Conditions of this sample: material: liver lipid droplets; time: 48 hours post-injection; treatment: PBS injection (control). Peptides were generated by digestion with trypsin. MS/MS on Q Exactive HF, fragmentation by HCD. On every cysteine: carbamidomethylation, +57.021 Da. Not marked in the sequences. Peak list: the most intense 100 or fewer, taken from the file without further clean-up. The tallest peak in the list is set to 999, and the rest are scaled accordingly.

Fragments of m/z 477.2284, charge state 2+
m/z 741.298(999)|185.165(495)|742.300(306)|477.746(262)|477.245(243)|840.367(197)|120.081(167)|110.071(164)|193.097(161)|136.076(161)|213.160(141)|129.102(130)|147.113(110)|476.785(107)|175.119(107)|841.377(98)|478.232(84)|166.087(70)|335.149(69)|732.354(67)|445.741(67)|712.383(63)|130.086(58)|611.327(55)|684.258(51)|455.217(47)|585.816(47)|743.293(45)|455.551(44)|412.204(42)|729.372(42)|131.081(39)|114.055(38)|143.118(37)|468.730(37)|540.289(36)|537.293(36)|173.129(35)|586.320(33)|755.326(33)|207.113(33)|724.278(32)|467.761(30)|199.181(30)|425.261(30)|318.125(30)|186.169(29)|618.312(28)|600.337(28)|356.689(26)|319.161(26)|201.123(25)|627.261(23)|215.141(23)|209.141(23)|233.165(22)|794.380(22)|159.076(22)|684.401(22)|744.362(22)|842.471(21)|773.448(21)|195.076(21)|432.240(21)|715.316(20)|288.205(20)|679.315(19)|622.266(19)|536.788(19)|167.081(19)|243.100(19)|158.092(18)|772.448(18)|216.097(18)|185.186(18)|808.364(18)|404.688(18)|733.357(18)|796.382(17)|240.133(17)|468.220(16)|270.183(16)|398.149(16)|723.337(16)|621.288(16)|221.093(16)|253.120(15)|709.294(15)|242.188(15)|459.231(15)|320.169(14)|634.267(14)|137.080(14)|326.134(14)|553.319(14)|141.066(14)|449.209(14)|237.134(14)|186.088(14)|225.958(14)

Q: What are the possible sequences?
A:
#1 IVGGYECR: 0.99

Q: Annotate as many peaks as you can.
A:
175.119 → y1
335.149 → y2
627.261 → y4
741.298 → y6
840.367 → y7
213.160 → b2
270.183 → b3
158.092 → y1-NH3
318.125 → y2-NH3
724.278 → y6-NH3
185.165 → a2
242.188 → a3
468.220 → precursor-H2O 2+
193.097 → GY-CO internal
221.093 → GY internal
136.076 → immonium Y
137.080 → immonium Y iso1
186.169 → a2 iso1
742.300 → y6 iso1
841.377 → y7 iso1

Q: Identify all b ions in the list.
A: b2 and b3.

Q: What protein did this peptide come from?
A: trypsin (LOC118300604, A0A2U9AZ32), residues 25 to 32 (not unique: other genes encoding it, 1).

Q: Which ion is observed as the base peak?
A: That peak, m/z 741.298, is y6: the last 6 residues (GGYECR), charge 1+.

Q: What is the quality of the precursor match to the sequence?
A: The error is -1.5 ppm relative to the theoretical m/z of 477.2291.